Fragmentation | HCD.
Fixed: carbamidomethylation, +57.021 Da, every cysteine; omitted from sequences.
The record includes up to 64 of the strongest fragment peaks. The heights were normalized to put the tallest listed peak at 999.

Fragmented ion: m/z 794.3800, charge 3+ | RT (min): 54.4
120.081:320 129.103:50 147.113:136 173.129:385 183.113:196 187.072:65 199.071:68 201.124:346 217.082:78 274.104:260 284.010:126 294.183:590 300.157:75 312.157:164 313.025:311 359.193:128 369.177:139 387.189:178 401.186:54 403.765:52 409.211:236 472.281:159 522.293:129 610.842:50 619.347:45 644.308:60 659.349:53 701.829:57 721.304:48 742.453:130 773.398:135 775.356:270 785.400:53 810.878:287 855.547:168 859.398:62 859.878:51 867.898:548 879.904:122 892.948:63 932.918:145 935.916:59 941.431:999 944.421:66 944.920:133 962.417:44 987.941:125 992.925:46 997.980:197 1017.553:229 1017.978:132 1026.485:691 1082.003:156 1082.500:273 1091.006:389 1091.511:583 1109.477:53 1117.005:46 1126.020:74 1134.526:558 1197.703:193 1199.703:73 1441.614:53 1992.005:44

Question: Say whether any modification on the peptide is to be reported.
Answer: No modification to report.

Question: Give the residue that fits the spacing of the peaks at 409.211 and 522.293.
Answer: The interval measures 113.082 and matches leucine or isoleucine (L/I), residue mass 113.084.

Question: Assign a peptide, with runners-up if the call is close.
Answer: LSEGLFNAFDENRDNHIDFK
Confidence: secure, 99%

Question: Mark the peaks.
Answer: 147.113: y1, 294.183: y2, 409.211: y3, 522.293: y4, 659.349: y5, 773.398: y6, 644.308: y10(2+), 701.829: y11(2+), 775.356: y12(2+), 810.878: y13(2+), 867.898: y14(2+), 941.431: y15(2+), 997.980: y16(2+), 1026.485: y17(2+), 1091.006: y18(2+), 1134.526: y19(2+), 201.124: b2, 387.189: b4, 129.103: y1-H2O, 932.918: y15-NH3(2+), 1017.978: y17-NH3(2+), 1082.003: y18-H2O(2+), 1082.500: y18-NH3(2+), 1126.020: y19-NH3(2+), 183.113: b2-H2O, 312.157: b3-H2O, 369.177: b4-H2O, 173.129: a2, 359.193: a4, 187.072: EG internal, 199.071: SE-H2O internal, 217.082: SE internal, 274.104: SEG internal, 300.157: EGL internal, 120.081: immonium F, 1091.511: y18(2+) M+1

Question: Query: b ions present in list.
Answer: b2 and b4.